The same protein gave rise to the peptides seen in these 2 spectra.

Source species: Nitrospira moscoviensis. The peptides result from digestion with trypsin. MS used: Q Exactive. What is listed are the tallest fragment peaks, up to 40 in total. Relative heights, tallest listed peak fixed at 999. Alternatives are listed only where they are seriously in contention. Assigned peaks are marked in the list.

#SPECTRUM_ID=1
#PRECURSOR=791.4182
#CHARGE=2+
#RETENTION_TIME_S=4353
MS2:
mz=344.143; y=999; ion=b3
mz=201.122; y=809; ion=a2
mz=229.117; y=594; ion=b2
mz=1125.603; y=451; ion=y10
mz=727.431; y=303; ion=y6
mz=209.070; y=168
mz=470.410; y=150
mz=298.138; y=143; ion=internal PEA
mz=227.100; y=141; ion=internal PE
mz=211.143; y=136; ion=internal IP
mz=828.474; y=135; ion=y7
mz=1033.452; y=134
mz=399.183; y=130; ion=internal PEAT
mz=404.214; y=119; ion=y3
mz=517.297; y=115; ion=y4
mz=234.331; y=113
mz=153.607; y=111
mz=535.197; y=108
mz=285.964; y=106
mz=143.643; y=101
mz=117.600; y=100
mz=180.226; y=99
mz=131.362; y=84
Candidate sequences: {"DLDIPEATPIIQEK": "99%"}

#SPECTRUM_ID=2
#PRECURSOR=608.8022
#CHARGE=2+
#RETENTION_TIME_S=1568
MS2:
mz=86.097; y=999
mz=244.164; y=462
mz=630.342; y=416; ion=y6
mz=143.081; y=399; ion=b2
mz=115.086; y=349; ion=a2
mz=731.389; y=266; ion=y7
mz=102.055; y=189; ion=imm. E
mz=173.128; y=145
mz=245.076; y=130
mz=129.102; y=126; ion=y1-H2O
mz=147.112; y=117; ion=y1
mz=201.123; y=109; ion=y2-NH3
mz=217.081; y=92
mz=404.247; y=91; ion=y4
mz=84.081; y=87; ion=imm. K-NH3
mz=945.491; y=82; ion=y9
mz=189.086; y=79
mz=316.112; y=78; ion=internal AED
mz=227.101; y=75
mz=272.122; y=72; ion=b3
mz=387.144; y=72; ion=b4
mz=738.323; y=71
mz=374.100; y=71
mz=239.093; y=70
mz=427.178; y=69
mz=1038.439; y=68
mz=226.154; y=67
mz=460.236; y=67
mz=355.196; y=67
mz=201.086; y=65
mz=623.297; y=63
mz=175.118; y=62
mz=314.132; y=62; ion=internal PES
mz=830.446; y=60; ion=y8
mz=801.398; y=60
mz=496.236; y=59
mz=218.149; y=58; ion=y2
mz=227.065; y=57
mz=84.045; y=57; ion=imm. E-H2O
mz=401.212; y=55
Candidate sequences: {"AAEDVTPESVAK": "99%"}

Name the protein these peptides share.
Putative Lipoprotein, TraT related (NITMOv2_4832, A0A0K2GJR9).

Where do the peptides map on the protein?
AAEDVTPESVAK (89-100), DLDIPEATPIIQEK (203-216).

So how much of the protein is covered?
Out of 225 residues, 26; that is 12%.